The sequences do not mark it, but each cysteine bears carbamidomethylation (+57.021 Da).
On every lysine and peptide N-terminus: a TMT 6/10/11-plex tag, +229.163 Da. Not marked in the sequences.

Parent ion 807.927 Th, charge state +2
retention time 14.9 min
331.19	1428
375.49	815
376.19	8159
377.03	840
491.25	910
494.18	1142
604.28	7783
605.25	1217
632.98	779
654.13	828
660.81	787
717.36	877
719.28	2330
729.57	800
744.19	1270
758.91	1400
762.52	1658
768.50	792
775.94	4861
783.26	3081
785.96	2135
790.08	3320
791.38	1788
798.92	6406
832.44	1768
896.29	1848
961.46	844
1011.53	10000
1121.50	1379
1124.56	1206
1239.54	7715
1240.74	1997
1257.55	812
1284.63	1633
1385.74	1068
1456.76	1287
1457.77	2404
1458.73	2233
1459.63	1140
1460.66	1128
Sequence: TYCEIDLDK
Match probability: 0.99
Calculated mass: 1613.8377 Da; Explained intensity: 67%; Cleavages seen: 8 of 8; Protein match: Transmembrane 9 superfamily member 3 (TM9SF3, Q9HD45); Protein's organism: Homo sapiens; Termini: one end was not made by the enzyme; Order not shown by the fragments: none
Fragment annotation:
mz,ion
331.19,b1
376.19,y1
377.03,y1 13C
491.25,y2
494.18,b2
604.28,y3
605.25,y3 13C
654.13,b3
719.28,y4
783.26,b4
798.92,parent-H2O++
832.44,y5
896.29,b5
961.46,y6
1011.53,b6
1121.50,y7
1124.56,b7
1239.54,b8
1240.74,b8 13C
1284.63,y8

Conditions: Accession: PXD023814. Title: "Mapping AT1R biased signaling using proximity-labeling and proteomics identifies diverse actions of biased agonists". Origin (species): Homo sapiens. Sample conditions: material: cells (streptavidin-enriched proximity-labeled proteins); genotype: doxycycline-inducible AT1R-APEX overexpression; extract: biotin-streptavidin enrichment; method: TMT multiplexed labeling, Orbitrap. Proteolysis: trypsin. MS/MS fragmentation: CID. Low-resolution MS/MS; allow 0.5 m/z on fragment masses.